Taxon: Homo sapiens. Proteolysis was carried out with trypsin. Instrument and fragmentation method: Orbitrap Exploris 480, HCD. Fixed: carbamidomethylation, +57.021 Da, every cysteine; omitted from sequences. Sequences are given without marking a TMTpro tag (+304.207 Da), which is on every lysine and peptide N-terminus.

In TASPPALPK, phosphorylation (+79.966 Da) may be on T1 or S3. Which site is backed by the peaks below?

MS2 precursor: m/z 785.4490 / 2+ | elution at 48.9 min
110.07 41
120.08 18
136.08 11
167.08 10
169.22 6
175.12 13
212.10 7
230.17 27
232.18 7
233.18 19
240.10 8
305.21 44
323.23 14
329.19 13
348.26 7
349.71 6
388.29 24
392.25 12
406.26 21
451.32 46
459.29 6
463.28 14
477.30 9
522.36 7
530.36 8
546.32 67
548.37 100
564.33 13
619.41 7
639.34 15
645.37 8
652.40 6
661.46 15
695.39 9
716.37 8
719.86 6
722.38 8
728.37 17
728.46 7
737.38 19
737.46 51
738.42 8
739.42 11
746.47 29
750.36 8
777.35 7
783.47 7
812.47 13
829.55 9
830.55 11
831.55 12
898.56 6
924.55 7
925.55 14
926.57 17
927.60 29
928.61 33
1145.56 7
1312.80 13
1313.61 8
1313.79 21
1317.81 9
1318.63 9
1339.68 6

The modification sits at S3, so the peptide is TAS[Phospho]PPALPK. Putting the modification on S3 matches b1 at 406.26 and b2 at 477.30; putting it on T1 does not.

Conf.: 99%
Fragment ions:
cleaved tag: 305.21
b1: 406.26
y1: 451.32
b2-H2O: 459.29
b2: 477.30
y2-H2O: 530.36
b3-H3PO4: 546.32
y2: 548.37
y3: 661.46
y5: 829.55
b7-H3PO4: 924.55